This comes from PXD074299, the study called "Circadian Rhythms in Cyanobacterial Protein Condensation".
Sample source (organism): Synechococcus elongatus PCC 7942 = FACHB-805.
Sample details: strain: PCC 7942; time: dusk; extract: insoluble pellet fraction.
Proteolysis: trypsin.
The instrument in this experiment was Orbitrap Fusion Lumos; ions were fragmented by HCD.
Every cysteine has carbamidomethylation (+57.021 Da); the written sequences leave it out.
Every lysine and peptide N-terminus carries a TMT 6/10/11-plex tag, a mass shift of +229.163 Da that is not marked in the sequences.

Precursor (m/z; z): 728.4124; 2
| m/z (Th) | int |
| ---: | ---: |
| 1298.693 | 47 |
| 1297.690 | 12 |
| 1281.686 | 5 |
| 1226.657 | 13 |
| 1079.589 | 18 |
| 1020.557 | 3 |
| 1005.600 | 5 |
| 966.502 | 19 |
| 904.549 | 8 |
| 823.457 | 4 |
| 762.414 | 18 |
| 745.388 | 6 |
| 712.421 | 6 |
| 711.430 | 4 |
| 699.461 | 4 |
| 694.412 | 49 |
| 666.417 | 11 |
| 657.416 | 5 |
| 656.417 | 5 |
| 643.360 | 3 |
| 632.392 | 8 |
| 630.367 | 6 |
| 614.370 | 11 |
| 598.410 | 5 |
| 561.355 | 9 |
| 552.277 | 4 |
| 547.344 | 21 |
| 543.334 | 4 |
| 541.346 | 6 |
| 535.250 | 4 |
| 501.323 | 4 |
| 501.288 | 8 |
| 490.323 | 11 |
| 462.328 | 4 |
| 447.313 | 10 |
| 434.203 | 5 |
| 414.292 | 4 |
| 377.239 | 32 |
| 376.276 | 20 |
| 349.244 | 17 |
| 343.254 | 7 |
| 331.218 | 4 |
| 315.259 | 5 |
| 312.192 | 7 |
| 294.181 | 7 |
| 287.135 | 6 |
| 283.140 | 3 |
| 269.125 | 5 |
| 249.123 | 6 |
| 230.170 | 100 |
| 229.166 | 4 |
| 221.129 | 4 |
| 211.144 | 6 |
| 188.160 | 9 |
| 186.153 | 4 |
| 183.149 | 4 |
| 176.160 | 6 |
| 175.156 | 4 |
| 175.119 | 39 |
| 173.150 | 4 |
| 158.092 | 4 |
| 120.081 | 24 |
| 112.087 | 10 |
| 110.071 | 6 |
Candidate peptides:
* FLGFPITFER, 0.99
PTMs: only the fixed ones
Precursor error: -1.5 ppm
Bonds covered: 7 of 9
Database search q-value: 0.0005
Order not shown by the fragments: P5-I6, F8-E9
Marked peaks: 230.17 is tag ion, 694.41 is b4, 175.12 is y1, 377.24 is b1, 120.08 is imm F, 547.34 is b3, 966.50 is y8, 762.41 is y6, 1079.59 is y9, 349.24 is a1, 490.32 is b2, 666.42 is a4, 112.09 is imm R-NH3, 904.55 is b6, 294.18 is int PIT-H2O, 312.19 is int PIT, 745.39 is y6-NH3, 211.14 is int PI, 287.14 is y2-NH3, 249.12 is int TF, 1005.60 is b7, 434.20 is y3-NH3, 158.09 is y1-NH3, 462.33 is a2, 183.15 is int PI-CO, 221.13 is int TF-CO, 535.25 is y4-NH3, 552.28 is y4